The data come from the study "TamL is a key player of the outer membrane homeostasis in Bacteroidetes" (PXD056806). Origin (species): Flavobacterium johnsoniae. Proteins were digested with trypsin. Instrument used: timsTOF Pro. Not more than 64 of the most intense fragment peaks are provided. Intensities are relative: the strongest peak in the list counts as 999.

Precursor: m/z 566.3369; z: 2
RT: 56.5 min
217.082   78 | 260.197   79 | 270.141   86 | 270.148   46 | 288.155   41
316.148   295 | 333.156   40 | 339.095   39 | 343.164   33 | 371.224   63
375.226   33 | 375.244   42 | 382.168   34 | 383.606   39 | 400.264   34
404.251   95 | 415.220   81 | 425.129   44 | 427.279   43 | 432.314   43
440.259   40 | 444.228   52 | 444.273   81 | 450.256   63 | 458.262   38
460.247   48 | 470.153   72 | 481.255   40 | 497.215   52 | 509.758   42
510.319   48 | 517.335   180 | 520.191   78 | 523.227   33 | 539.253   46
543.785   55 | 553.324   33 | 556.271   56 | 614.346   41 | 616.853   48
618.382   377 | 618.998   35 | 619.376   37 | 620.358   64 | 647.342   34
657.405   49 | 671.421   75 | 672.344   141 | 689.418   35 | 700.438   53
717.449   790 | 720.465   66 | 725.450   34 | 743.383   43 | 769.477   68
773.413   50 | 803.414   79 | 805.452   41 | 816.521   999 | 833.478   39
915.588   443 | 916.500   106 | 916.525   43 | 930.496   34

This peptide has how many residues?
11 residues long.

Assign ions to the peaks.
y2 +IK: 260.197
y5 +SLG: 517.335
y6 +T: 618.382
y7 +V: 717.449
y8 +V: 816.521
y9 +V: 915.588
b2 +SE: 217.082
b3 +V: 316.148
b4 +V: 415.220
a3: 288.155

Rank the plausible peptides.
{"SEVVVTSLGIK": "99%"}

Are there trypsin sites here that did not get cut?
The peptide contains none.

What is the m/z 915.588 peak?
At m/z 915.588: y9, corresponding to the last 9 residues (VVVTSLGIK), charge 1+.

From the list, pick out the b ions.
b2, b3 and b4.